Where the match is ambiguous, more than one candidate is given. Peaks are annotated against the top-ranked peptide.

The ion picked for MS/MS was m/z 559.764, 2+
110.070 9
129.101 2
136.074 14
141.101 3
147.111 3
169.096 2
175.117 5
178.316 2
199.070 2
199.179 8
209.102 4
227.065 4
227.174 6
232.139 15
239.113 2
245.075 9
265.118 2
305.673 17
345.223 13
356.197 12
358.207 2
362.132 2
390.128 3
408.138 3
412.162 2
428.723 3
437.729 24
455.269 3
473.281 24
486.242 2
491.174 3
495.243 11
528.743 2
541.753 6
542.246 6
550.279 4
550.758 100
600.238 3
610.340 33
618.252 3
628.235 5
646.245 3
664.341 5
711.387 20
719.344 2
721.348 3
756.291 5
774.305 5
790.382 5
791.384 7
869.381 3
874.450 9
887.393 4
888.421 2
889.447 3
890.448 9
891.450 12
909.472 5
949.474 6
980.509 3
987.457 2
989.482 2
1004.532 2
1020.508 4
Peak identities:
m/z 175.117: y1 +R
m/z 232.139: y2 +G
m/z 345.223: y3 +I
m/z 473.281: y4 +Q
m/z 610.340: y5 +H
m/z 305.673: y5++
m/z 711.387: y6 +T
m/z 356.197: y6++
m/z 874.450: y7 +Y
m/z 437.729: y7++
m/z 989.482: y8 +D
m/z 495.243: y8++
m/z 245.075: b2 +ED
m/z 408.138: b3 +Y
m/z 646.245: b5 +TH
m/z 774.305: b6 +Q
m/z 887.393: b7 +I
m/z 455.269: y4-H2O
m/z 428.723: y7-H2O++
m/z 486.242: y8-H2O++
m/z 227.065: b2-H2O
m/z 390.128: b3-H2O
m/z 491.174: b4-H2O
m/z 628.235: b5-H2O
m/z 756.291: b6-H2O
m/z 869.381: b7-H2O
m/z 618.252: a5
m/z 550.758: precursor-H2O++
m/z 239.113: TH internal
m/z 265.118: YT internal
m/z 110.070: H immonium
m/z 136.074: Y immonium
Call: EDYTHQIGR, probability 99%
Explained intensity: 74% | Bonds covered: 8 of 8 | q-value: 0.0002 | Observed mass: 1117.513 Da | Specificity: one end was not made by the enzyme | Order not shown by the fragments: none

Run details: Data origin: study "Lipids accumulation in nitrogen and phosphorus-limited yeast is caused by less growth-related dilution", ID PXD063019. The study's record names Yarrowia lipolytica and Rhodotorula toruloides. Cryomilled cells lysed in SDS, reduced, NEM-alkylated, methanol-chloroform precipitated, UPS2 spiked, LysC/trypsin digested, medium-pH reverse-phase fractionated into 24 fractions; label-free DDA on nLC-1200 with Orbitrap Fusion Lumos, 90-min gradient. Conditions of this sample: strain: IFO0880; material: cells; method: label-free data-dependent acquisition, Orbitrap Fusion Lumos. Proteins were proteolysed with trypsin. Fragmentation: HCD.